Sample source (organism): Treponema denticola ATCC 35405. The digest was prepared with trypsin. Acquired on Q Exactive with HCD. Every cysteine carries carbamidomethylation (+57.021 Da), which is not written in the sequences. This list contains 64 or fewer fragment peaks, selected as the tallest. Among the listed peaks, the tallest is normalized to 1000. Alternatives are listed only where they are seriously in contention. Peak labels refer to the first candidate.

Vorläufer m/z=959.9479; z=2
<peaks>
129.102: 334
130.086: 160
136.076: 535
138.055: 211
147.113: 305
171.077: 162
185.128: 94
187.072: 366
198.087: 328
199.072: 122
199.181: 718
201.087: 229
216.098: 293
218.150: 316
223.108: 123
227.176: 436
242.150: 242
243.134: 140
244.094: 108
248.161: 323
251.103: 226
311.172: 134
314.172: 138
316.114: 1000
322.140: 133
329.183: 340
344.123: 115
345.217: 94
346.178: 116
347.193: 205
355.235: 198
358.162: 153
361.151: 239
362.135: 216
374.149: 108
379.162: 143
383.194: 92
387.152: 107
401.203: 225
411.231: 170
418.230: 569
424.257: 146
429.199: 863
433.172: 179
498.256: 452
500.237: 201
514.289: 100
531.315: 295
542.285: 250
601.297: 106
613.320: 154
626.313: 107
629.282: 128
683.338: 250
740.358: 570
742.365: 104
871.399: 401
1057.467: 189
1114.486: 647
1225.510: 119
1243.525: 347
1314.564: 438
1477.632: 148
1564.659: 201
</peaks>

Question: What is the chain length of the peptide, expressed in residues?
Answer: Residues: 18.

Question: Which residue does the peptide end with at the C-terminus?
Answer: Lysine (K).

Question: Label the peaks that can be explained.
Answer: 129.102: y1-H2O; 130.086: y1-NH3; 136.076: imm Y; 147.113: y1; 187.072: int(EG); 198.087: int(QS-H2O); 199.181: a2; 201.087: int(AE); 216.098: int(QS); 223.108: int(SY-CO); 227.176: b2; 242.150: int(LQ); 244.094: int(EGG); 248.161: y2; 251.103: int(SY); 311.172: int(LQS-H2O); 322.140: int(SYA); 329.183: int(LQS); 355.235: b3; 361.151: int(QSY-H2O); 374.149: int(MGGQ); 379.162: int(QSY); 424.257: b4-H2O; 498.256: y4; 626.313: y5; 683.338: y6; 740.358: y7; 871.399: y8; 1057.467: y10; 1114.486: y11; 1225.510: y12-H2O; 1243.525: y12; 1314.564: y13; 1477.632: y14; 1564.659: y15

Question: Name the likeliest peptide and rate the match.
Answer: LLQSYAEGGEMGGQSYTK - 0.99

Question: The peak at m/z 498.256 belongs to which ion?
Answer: That peak, m/z 498.256, is y4: the last 4 residues (SYTK), charge 1+.

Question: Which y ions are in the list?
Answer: y1, y2, y4, y5, y6, y7, y8, y10, y11, y12, y13, y14 and y15.

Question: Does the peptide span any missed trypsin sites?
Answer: The peptide contains none.

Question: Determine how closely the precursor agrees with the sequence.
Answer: From the calculated m/z, 959.9462, an error of +1.8 ppm follows.